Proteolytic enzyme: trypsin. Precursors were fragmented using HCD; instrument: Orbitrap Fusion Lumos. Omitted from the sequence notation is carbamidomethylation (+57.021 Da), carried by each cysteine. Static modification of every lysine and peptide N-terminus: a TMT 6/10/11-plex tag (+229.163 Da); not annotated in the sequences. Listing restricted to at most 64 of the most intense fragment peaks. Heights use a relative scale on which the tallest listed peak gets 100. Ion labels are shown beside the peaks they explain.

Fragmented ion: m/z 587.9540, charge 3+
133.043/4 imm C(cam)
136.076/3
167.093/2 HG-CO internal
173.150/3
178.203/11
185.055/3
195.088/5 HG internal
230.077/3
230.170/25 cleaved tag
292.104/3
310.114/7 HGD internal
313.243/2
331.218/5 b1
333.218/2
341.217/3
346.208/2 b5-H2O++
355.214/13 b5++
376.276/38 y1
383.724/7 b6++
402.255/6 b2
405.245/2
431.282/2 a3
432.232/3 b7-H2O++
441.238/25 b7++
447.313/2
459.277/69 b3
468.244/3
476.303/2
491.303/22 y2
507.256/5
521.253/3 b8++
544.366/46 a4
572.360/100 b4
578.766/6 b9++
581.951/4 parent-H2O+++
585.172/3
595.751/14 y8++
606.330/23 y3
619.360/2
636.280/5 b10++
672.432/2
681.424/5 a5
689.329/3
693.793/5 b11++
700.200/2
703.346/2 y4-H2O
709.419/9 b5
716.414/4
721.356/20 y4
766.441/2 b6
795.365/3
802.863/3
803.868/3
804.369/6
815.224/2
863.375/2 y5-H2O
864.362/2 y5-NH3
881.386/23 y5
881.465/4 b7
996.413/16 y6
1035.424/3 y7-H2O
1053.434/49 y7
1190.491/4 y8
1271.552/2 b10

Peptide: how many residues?
12 residues long.

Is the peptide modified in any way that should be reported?
No, none to report.

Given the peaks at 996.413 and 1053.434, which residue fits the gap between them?
The residue matching the gap of 57.021 is glycine (G), residue mass 57.021.

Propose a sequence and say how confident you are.
  TAGIHGDCDDDK: 0.99

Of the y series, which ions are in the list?
y1, y2, y3, y4, y5, y6, y7 and y8.

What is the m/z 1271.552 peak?
Assignment for m/z 1271.552: b10, i.e. the first 10 residues (TAGIHGDCDD), charge 1+.

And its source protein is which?
Zinc finger protein-like 1 (Zfpl1, Q9DB43), residues 223 to 234 (other genes whose proteins hold it: 1).